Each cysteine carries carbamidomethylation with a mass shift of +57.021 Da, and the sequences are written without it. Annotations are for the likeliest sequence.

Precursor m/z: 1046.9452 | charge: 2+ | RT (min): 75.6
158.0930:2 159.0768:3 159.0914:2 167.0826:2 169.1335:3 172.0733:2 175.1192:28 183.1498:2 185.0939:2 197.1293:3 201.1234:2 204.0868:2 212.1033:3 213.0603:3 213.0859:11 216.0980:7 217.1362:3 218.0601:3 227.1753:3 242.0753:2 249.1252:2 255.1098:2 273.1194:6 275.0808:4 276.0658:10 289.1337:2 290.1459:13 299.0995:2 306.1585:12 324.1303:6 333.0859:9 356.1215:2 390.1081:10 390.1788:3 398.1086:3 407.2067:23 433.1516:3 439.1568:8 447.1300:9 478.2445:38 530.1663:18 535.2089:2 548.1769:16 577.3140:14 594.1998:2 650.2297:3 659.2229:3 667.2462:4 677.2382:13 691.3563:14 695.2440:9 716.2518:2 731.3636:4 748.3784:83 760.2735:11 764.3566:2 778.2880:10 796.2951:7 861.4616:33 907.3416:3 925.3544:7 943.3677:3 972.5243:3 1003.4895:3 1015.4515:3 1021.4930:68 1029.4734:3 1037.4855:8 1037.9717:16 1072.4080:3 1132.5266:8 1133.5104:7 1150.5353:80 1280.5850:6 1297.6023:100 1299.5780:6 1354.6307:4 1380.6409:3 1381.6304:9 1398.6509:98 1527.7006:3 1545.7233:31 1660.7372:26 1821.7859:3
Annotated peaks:
y1+ +R: 175.1192
y2+ +M: 306.1585
y3+ +T: 407.2067
y4+ +A: 478.2445
y5+ +V: 577.3140
y6+ +N: 691.3563
y7+ +G: 748.3784
y8+ +I: 861.4616
y9+ +C: 1021.4930
y10+ +E: 1150.5353
y11+ +F: 1297.6023
y12+ +T: 1398.6509
y13+ +F: 1545.7233
y14+ +D: 1660.7372
b2+ +TG: 159.0768
b3+ +G: 216.0980
b4+ +G: 273.1194
b5+ +C: 433.1516
b6+ +D: 548.1769
b7+ +F: 695.2440
b8+ +T: 796.2951
b9+ +F: 943.3677
b10+ +E: 1072.4080
y1-NH3+: 158.0930
y2-NH3+: 289.1337
y3-NH3+: 390.1788
y9-H2O+: 1003.4895
y10-H2O+: 1132.5266
y10-NH3+: 1133.5104
y11-NH3+: 1280.5850
y12-H2O+: 1380.6409
y12-NH3+: 1381.6304
y13-H2O+: 1527.7006
y13-H2O++: 764.3566
b4-H2O+: 255.1098
b6-H2O+: 530.1663
b7-H2O+: 677.2382
b8-H2O+: 778.2880
b9-H2O+: 925.3544
a7+: 667.2462
GN internal: 172.0733
GC internal: 218.0601
FT internal: 249.1252
GGC internal: 275.0808
CD internal: 276.0658
GCD internal: 333.0859
GGCD internal: 390.1081
Peptide matches:
1. TGGGCDFTFECIGNVATMR: high, 99%
Formula: C86H133N25O30S3; Precursor error: -2.6 ppm; Explained intensity: 84%; Backbone bonds with an ion: 17 of 18; Taxon: Dreissena polymorpha; Neutral mass: 2091.876 Da; Residues the ladder does not order: T1-G2

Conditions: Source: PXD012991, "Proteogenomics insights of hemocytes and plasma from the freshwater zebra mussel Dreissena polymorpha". Taxonomy: Dreissena polymorpha. Digestion protease: trypsin. Source instrument: Q Exactive.